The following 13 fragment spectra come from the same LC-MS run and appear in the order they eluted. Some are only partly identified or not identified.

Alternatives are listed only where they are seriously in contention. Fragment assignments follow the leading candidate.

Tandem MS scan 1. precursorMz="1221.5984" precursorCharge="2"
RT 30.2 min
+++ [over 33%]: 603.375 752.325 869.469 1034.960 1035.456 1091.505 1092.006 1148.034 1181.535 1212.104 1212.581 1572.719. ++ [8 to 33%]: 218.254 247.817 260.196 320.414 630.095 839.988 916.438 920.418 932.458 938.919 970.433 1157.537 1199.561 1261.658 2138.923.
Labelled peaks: 260.196 = y_2+, 603.375 = y_5+, 752.325 = b_6+, 869.469 = y_7+, 920.418 = b_8-H2O+, 970.433 = b_16++, 1034.960 = b_17++, 1035.456 = b_17++ M+1, 1091.505 = b_18++, 1092.006 = b_18++ M+1, 1148.034 = b_19++, 1181.535 = b_10+, 1212.104 = p-H2O++, 1212.581 = p-NH3++, 1572.719 = b_13+
Hits:
  YTSRDEVSKDYIDHETEILK with an M+1 precursor	90%
Modifications: none | Protein's organism: Anaerostipes caccae

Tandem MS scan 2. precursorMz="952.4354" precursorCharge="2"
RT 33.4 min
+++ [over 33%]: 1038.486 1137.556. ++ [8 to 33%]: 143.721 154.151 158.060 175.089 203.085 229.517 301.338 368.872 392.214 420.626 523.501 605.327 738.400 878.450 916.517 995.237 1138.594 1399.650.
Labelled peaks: 175.089 = a_2+, 203.085 = b_2+, 392.214 = y_4+, 605.327 = y_6+, 878.450 = y_9+, 1038.486 = y_10+, 1137.556 = y_11+, 1399.650 = y_13+
Hits:
  AMAETDFVC[Carbamidomethyl]SSVNVGSTK with an M+1 precursor	90%
Modifications: carbamidomethylation on C9 | Protein's organism: Anaerostipes caccae

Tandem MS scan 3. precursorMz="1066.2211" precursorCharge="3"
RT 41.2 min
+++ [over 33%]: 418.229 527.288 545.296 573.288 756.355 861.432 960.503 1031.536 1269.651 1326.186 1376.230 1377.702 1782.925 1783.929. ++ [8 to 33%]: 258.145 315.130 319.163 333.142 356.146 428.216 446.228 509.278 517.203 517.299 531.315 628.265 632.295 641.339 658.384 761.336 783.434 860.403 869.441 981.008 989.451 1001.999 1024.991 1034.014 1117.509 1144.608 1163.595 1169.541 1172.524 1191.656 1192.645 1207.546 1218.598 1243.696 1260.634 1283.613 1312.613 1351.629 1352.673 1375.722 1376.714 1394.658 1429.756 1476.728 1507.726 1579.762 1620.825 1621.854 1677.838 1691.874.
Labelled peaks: 258.145 = internal-EK, 315.130 = b_4-H2O+, 319.163 = y_3+, 333.142 = b_4+, 418.229 = a_5+, 428.216 = b_5-H2O+, 446.228 = b_5+, 517.299 = a_6+, 527.288 = b_6-H2O+, 531.315 = y_5+, 545.296 = b_6+, 658.384 = b_7+, 861.432 = y_9+, 960.503 = y_10+, 1031.536 = y_11+, 1163.595 = y_23++, 1243.696 = y_13+, 1260.634 = y_25-H2O++, 1269.651 = y_25++, 1326.186 = y_26++, 1375.722 = y_27++, 1376.230 = y_27++ M+1, 1429.756 = y_15+, 1620.825 = b_16-H2O+, 1782.925 = y_18+, 1783.929 = y_18+ M+1
Hits:
  TSSGIVLPDSAQEKPQQGEVIAVGSGEVIDGK with an M+1 precursor	90%
Modifications: none | Protein's organism: Pseudoramibacter alactolyticus

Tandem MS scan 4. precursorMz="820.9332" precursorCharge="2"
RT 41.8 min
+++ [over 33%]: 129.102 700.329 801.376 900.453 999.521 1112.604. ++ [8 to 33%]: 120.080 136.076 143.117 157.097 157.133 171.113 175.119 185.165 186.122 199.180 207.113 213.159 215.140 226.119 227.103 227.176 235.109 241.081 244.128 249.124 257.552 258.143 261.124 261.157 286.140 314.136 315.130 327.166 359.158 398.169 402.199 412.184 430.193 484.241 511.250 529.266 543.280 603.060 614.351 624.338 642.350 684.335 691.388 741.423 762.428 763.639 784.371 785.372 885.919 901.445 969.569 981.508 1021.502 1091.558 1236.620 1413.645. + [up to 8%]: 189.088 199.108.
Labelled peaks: 129.102 = a_2+, 136.076 = Imm-Y, 143.117 = internal-GL-CO, 157.097 = b_2+, 171.113 = internal-GL, 185.165 = internal-LV-CO, 199.180 = internal-LL-CO, 213.159 = internal-LV, 226.119 = b_3-H2O+, 227.176 = internal-LL, 244.128 = b_3+, 261.157 = y_2+, 286.140 = internal-DGL, 359.158 = b_4+, 398.169 = b_5-H2O+, 511.250 = b_6-H2O+, 529.266 = b_6+, 614.351 = a_7+, 624.338 = b_7-H2O+, 642.350 = b_7+, 700.329 = y_5+, 741.423 = b_8+, 801.376 = y_6+, 900.453 = y_7+, 981.508 = y_8-H2O+, 999.521 = y_8+, 1112.604 = y_9+
Hits:
  VGSDGLLVVTP[Oxidation]YYNK	70%
  something else	30%

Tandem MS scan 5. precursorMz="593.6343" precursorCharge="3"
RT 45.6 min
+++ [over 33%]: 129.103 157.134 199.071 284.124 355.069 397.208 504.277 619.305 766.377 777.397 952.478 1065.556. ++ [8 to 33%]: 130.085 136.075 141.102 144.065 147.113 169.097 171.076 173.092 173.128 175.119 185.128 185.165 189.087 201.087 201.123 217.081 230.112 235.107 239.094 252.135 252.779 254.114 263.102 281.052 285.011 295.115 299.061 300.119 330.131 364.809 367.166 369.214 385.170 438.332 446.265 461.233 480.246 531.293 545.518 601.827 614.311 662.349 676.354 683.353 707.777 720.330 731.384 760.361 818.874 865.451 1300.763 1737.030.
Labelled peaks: 129.103 = y_1-H2O+, 130.085 = y_1-NH3+, 147.113 = y_1+, 189.087 = a_2+, 199.071 = b_2-H2O+, 217.081 = b_2+, 284.124 = internal-PAD, 300.119 = b_3-H2O+, 385.170 = internal-TPAD, 397.208 = internal-PADI, 504.277 = y_4+, 619.305 = y_5+, 731.384 = y_13++, 766.377 = y_6+, 865.451 = y_7+, 952.478 = y_8+, 1065.556 = y_9+
Hits:
  DTTPADIISVFN[Deamidated]NKDK	95%
Modifications: deamidation on N12 | Protein's organism: Anaerostipes caccae

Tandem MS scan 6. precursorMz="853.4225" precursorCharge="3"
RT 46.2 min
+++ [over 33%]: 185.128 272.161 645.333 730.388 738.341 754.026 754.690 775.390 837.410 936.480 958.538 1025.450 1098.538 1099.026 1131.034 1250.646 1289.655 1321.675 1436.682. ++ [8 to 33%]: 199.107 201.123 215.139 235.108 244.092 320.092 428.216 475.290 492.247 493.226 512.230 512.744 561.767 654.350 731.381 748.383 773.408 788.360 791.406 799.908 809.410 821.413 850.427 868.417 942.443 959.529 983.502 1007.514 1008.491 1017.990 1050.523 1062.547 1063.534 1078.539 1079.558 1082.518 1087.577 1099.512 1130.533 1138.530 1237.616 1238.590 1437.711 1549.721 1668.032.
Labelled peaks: 185.128 = b_2+, 492.247 = y_4+, 754.026 = y_20+++, 1008.491 = y_18-H2O++, 1025.450 = y_9+, 1082.518 = b_20-NH3++, 1130.533 = y_20++, 1131.034 = y_20++ M+1, 1138.530 = y_10+, 1237.616 = y_11+, 1436.682 = y_13+
Hits:
  ALIPEEAM[Oxidation]LHAQVLSTETDDMVK with an M+1 precursor	65%
  ALIPEEAMLH[Oxidation]AQVLSTETDDMVK with an M+1 precursor	10%
  ALIP[Oxidation]EEAMLHAQVLSTETDDMVK with an M+1 precursor	5%
  something else	20%
Protein's organism: Anaerostipes caccae

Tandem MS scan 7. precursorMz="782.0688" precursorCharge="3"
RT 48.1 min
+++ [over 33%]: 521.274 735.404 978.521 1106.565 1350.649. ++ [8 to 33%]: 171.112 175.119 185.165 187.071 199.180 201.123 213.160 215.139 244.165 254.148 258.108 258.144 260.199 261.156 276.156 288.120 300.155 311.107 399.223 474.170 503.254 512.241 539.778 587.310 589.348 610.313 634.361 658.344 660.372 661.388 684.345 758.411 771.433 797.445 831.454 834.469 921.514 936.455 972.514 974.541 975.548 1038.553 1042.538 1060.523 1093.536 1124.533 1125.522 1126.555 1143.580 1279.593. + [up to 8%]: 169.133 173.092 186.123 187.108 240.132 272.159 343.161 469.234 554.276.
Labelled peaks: 186.123 = b_2+, 187.108 = y_2-NH3+, 254.148 = internal-TIG-H2O, 261.156 = y_3+, 272.159 = internal-TIG, 399.223 = internal-GLVE, 512.241 = b_9++, 521.274 = y_5+, 610.313 = b_11-H2O++, 634.361 = y_6+, 735.404 = y_7+, 834.469 = y_8+, 921.514 = y_9+, 936.455 = b_8+, 978.521 = y_10+, 1106.565 = y_12+, 1124.533 = b_10+
Hits:
  KGLVEM[Oxidation]FDSTIGAGSVTLPYGGK with an M+1 precursor	99%
Modifications: oxidation on M6 | Protein's organism: Anaerostipes caccae

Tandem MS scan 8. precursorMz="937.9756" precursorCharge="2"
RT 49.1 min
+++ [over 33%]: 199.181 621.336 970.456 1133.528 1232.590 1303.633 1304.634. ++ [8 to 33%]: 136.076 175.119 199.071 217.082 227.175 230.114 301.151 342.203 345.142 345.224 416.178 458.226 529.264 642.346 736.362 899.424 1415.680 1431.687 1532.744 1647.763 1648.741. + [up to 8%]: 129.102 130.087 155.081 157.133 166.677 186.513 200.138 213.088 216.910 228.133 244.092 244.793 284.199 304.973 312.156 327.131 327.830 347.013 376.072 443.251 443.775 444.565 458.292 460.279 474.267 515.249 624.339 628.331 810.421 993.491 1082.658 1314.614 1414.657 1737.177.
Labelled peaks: 136.076 = Imm-Y, 175.119 = y_1+, 199.071 = internal-DT-H2O, 199.181 = a_2+, 217.082 = internal-DT, 227.175 = b_2+, 230.114 = internal-TQ, 301.151 = internal-TQA, 327.131 = internal-DTQ-H2O, 342.203 = b_3+, 345.142 = internal-DTQ, 345.224 = y_3+, 416.178 = internal-DTQA, 443.251 = b_4+, 458.226 = internal-IDTQ, 474.267 = y_4+, 621.336 = y_5+, 624.339 = b_6-H2O+, 642.346 = b_6+, 736.362 = y_6+, 899.424 = y_7+, 970.456 = y_8+, 1133.528 = y_9+, 1232.590 = y_10+, 1303.633 = y_11+, 1304.634 = y_11+ M+1, 1414.657 = y_12-NH3+, 1431.687 = y_12+, 1532.744 = y_13+, 1647.763 = y_14+
Hits:
  LIDTQAVYAYDFEGIR with an M+1 precursor	99%
Modifications: none | Protein's organism: Anaerostipes caccae

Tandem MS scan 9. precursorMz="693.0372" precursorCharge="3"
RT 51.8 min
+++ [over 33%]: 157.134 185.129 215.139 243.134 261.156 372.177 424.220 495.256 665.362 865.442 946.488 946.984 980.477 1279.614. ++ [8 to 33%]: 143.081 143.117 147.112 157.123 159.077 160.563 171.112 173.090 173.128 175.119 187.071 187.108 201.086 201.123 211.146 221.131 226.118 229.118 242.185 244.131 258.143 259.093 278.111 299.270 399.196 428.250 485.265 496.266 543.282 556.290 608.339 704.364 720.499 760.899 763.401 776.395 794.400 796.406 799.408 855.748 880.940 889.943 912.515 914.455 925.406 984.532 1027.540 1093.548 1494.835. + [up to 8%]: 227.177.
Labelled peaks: 143.117 = internal-GI-CO, 147.112 = y_1+, 157.134 = a_2+, 159.077 = internal-GE-CO, 171.112 = internal-GI, 185.129 = b_2+, 187.071 = internal-GE, 201.086 = internal-AE, 201.123 = internal-LD-CO, 215.139 = internal-LE-CO, 227.177 = internal-LL, 229.118 = internal-LD, 242.185 = internal-IK, 243.134 = internal-LE, 244.131 = y_2-NH3+, 259.093 = internal-EE, 261.156 = y_2+, 278.111 = internal-YN, 372.177 = internal-LEE, 424.220 = y_3+, 428.250 = internal-EIKG, 495.256 = y_4+, 556.290 = b_5+, 608.339 = y_5+, 665.362 = y_6+, 704.364 = y_13++, 760.899 = y_14++, 776.395 = y_7-H2O+, 794.400 = y_7+, 865.442 = y_8+, 880.940 = y_16-H2O++, 889.943 = y_16++, 946.488 = y_17++, 946.984 = y_17++ M+1, 980.477 = y_9+, 1093.548 = y_10+, 1279.614 = y_12+
Hits:
  ALLEEIKGELDAEGIAYNK with an M+1 precursor	99%
Modifications: none | Protein's organism: Anaerostipes caccae

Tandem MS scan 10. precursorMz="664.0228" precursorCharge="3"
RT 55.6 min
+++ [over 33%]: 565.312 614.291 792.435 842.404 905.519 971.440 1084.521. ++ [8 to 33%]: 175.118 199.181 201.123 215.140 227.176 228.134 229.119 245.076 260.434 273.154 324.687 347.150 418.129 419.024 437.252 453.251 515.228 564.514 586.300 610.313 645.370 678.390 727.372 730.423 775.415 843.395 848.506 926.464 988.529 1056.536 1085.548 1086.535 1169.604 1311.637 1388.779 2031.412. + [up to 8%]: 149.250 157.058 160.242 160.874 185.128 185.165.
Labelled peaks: 175.118 = y_1+, 199.181 = internal-LI-CO, 201.123 = internal-ID-CO, 227.176 = internal-LI, 228.134 = internal-QV, 229.119 = internal-ID, 245.076 = internal-DE, 437.252 = y_3+, 515.228 = b_4+, 565.312 = y_4+, 614.291 = b_5+, 678.390 = y_5+, 727.372 = b_6+, 775.415 = y_6-NH3+, 792.435 = y_6+, 842.404 = b_7+, 905.519 = y_7+, 971.440 = b_8+, 1056.536 = a_9+, 1084.521 = b_9+, 1311.637 = b_11+
Hits:
  DRDQVIDELINIQYVR with an M+1 precursor	99%
Modifications: none | Protein's organism: Anaerostipes caccae

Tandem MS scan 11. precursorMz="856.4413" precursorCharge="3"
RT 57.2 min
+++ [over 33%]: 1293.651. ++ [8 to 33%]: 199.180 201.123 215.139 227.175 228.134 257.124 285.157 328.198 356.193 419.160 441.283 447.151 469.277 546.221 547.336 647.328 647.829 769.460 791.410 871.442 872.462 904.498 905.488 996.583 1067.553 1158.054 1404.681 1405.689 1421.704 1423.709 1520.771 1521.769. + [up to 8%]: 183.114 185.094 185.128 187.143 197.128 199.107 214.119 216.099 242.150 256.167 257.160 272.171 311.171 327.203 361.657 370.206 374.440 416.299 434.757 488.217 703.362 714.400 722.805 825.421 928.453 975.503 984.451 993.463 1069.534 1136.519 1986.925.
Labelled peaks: 214.119 = internal-GGV, 257.124 = b_4+, 285.157 = internal-AGGV, 327.203 = internal-GGVL, 328.198 = a_5+, 356.193 = b_5+, 416.299 = y_3+, 441.283 = a_6+, 469.277 = b_6+, 547.336 = y_4+, 647.328 = y_10++, 647.829 = y_10++ M+1, 791.410 = y_6+, 904.498 = y_7+, 928.453 = y_15++, 984.451 = y_16-NH3++, 1067.553 = y_8+, 1293.651 = y_10+, 1404.681 = y_11-NH3+, 1405.689 = y_11-NH3+ M+1, 1421.704 = y_11+, 1520.771 = y_12+, 1521.769 = y_12+ M+1
Hits:
  AAGGVLIEN[Deamidated]GYVQPEYLEDMLKR with an M+1 precursor	70%
  AAGGVLIENGYVQPEYLEDMLKR with an M+2 precursor	20%
Protein's organism: Anaerostipes caccae

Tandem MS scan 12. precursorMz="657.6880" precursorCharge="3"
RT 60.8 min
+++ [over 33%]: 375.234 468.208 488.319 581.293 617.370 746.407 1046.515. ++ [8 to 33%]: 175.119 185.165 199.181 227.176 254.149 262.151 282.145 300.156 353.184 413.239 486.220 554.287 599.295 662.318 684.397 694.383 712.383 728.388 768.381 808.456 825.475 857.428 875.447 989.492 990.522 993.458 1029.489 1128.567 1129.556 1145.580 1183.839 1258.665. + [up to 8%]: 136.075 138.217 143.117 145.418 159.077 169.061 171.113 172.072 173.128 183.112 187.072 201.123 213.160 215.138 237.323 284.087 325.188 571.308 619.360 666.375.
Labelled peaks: 143.117 = internal-GI-CO, 159.077 = a_2+, 169.061 = b_2-H2O+, 171.113 = internal-GI, 172.072 = internal-GN, 173.128 = internal-LS-CO, 175.119 = y_1+, 183.112 = internal-LS-H2O, 185.165 = internal-LV-CO, 187.072 = b_2+, 199.181 = internal-II-CO, 201.123 = internal-LS, 213.160 = internal-LV, 227.176 = internal-II, 262.151 = y_2+, 282.145 = b_3-H2O+, 300.156 = b_3+, 353.184 = b_4-H2O+, 375.234 = y_3+, 413.239 = internal-IADI, 468.208 = b_5-H2O+, 486.220 = b_5+, 488.319 = y_4+, 581.293 = b_6-H2O+, 684.397 = a_7+, 694.383 = b_7-H2O+, 712.383 = b_7+, 728.388 = y_6-H2O+, 746.407 = y_6+, 825.475 = b_8+, 875.447 = y_7+, 989.492 = y_8+, 1029.489 = y_9-NH3+, 1046.515 = y_9+, 1145.580 = y_10+, 1258.665 = y_11+
Hits:
  EGIADIILVGNEEEILSR with an M+1 precursor	99%
Modifications: none | Protein's organism: Anaerostipes caccae

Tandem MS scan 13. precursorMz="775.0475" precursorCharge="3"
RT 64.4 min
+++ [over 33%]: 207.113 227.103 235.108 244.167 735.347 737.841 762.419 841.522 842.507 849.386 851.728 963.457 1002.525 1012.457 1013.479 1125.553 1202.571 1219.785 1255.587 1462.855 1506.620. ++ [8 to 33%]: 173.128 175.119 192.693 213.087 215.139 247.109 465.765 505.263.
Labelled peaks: 207.113 = a_2+, 235.108 = b_2+, 505.263 = y_4+, 735.347 = y_6+, 849.386 = y_7+, 1012.457 = y_8+, 1125.553 = y_9+, 1255.587 = y_10-NH3+
Hits:
  SFGTLIEAETFLYNTEEQTK with an M+2 precursor	90%
Modifications: none | Protein's organism: Anaerostipes caccae

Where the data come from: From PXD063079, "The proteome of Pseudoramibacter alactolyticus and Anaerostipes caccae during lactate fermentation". The study's record names Anaerostipes caccae and Pseudoramibacter alactolyticus. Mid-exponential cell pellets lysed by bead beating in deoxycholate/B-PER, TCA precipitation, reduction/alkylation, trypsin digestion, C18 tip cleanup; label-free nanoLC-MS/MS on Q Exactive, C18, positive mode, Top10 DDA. The sample: material: cells; time: mid-exponential phase. Proteins were digested with trypsin. MS instrument: Q Exactive | fragmentation: HCD.